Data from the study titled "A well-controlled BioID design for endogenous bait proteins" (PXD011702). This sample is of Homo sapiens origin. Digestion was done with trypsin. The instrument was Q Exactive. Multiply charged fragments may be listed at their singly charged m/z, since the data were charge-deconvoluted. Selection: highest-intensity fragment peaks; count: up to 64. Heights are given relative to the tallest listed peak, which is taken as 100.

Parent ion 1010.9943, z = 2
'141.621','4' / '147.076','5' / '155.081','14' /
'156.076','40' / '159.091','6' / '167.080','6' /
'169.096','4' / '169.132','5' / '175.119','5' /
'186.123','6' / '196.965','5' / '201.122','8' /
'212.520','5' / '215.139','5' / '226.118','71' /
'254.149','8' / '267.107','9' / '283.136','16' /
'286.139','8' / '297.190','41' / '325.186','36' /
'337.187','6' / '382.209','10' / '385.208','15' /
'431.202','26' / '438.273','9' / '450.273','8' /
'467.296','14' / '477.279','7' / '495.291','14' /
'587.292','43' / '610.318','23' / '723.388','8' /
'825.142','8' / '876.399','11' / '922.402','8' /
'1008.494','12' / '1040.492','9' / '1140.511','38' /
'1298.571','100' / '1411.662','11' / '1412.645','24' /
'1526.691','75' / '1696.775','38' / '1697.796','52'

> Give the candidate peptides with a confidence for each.
1) GPAVGIDLGTTYSCVGVFQH (99%)

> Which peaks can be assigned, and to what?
{"155.081": "b2", "156.076": "y1", "169.096": "internal PA", "226.118": "b3", "267.107": "y2-NH3", "286.139": "internal GID", "297.190": "a4", "325.186": "b4", "382.209": "b5", "385.208": "internal VGID", "431.202": "y3", "467.296": "a6", "477.279": "b6-H2O", "495.291": "b6", "587.292": "y5", "610.318": "b7", "876.399": "y8", "1140.511": "y10", "1298.571": "y12", "1411.662": "y13", "1526.691": "y14"}

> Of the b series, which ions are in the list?
b2, b3, b4, b5, b6 and b7.

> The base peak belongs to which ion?
What appears at m/z 1298.571 is y12, namely the last 12 residues (GTTYSCVGVFQH), charge 1+.